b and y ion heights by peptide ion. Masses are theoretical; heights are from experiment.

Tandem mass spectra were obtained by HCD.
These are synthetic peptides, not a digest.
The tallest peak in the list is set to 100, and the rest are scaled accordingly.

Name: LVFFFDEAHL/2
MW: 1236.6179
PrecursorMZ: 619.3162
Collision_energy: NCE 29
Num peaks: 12
132.102 4 y1
213.160 53 b2
269.161 17 y2
340.198 6 y3
360.228 11 b3
439.706 6 y7^2
513.240 11 y8^2
584.267 9 y5
731.336 50 y6
878.404 50 y7
1025.473 100 y8
1124.541 11 y9

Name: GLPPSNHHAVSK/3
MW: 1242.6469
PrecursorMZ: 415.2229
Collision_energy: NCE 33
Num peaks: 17
147.113 23 y1
171.113 30 b2
234.145 62 y2
271.158 22 y5^2
333.213 13 y3
339.688 3 y6^2
396.709 7 y7^2
404.250 24 y4
420.709 16 b8^2
440.225 17 y8^2
488.752 100 y9^2
537.278 57 y10^2
541.309 21 y5
678.368 7 y6
840.411 13 b8
879.443 11 y8
976.496 16 y9

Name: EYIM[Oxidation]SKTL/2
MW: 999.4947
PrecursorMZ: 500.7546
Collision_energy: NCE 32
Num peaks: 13
132.102 31 y1
233.150 29 y2
293.113 27 b2
298.160 5 y5^2
354.702 31 y6^2
361.245 22 y3
406.197 4 b3
436.233 8 y7^2
448.277 49 y4
595.312 100 y5
708.396 44 y6
869.407 5 b7
871.459 4 y7

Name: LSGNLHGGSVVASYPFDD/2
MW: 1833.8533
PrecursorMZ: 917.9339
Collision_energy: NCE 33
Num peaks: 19
249.072 7 y2
372.188 3 b4
396.140 16 y3
461.741 2 b10^2
485.272 2 b5
493.193 100 y4
511.275 2 b11^2
546.793 1 b12^2
590.309 1 b13^2
622.331 16 b6
656.256 10 y5
679.352 6 b7
736.374 5 b8
823.406 11 b9
922.474 17 b10
1021.543 21 b11
1092.580 16 b12
1179.612 11 b13
1342.675 11 b14

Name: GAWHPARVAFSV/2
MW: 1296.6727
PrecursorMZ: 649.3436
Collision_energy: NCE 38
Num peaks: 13
118.086 2 y1
205.118 5 y2
315.145 1 b3
388.701 3 b7^2
438.235 1 b8^2
452.204 5 b4
473.754 3 b9^2
492.275 3 y9^2
678.393 2 y6
749.430 4 y7
846.483 100 y8
946.501 2 b9
983.542 12 y9

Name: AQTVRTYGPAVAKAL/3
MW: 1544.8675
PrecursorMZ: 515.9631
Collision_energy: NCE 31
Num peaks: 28
132.102 7 y1
200.103 48 b2
203.139 9 y2
251.173 2 y5^2
301.151 6 b3
329.188 1 b6^2
331.234 17 y3
335.218 40 y7^2
363.729 7 y8^2
402.271 20 y4
439.230 2 b8^2
487.756 2 b9^2
501.340 17 y5
523.275 2 b10^2
556.320 2 b5
572.377 17 y6
573.835 7 y11^2
623.369 15 y12^2
657.368 5 b6
669.429 10 y7
673.893 100 y13^2
707.894 3 b14^2
726.451 8 y8
737.922 2 y14^2
820.431 8 b7
877.453 21 b8
1045.542 2 b10
1144.611 3 b11

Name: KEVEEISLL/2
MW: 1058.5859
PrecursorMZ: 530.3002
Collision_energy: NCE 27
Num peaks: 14
132.102 69 y1
245.186 37 y2
258.145 2 b2
332.218 9 y3
357.213 5 b3
364.695 2 b6^2
408.211 16 b7^2
445.302 2 y4
464.753 1 b8^2
486.256 6 b4
615.298 22 b5
728.383 43 b6
815.415 100 b7
928.499 86 b8